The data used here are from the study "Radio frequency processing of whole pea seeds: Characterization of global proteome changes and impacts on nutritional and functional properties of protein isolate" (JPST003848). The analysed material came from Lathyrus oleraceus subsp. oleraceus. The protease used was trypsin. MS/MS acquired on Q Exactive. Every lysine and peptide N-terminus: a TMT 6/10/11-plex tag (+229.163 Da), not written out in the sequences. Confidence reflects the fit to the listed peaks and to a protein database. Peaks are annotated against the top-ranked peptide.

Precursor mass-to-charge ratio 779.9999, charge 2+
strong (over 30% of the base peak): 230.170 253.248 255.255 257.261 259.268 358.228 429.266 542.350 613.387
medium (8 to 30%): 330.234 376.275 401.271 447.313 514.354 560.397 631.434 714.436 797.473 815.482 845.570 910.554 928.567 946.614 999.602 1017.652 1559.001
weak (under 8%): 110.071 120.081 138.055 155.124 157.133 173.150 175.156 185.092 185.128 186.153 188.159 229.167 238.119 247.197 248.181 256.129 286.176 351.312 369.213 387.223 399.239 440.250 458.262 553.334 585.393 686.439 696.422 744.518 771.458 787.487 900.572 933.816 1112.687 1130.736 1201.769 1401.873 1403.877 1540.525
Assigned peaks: {"intact tag": 230.170, "b2": 429.266, "b1": 358.228, "b3": 542.350, "b4": 613.387, "y1": 376.275, "p": 1559.001, "y2": 447.313, "y4": 631.434, "a1": 330.234, "b6": 815.482, "b5": 714.436, "b6-H2O": 797.473, "b8": 999.602, "y3": 560.397, "a2": 401.271, "y8": 1017.652, "b7-H2O": 910.554, "b7": 928.567, "a3": 514.354, "y6": 845.570, "y7": 946.614, "y10": 1201.769, "y5": 744.518, "b5-H2O": 696.422, "a7": 900.572, "internal-AI": 185.128, "b9": 1112.687, "internal-IAT": 286.176, "internal-AI-CO": 157.133, "internal-IATT": 387.223, "y9": 1130.736, "a5": 686.439, "a4": 585.393, "a6": 787.487}
Top hit: QAIATTIALAK
Assignment confidence: firm
Mods: only the fixed ones | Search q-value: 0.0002 | Taxon: Pisum sativum | Measured neutral mass: 1557.985 Da | Order not fixed by the main ion series: none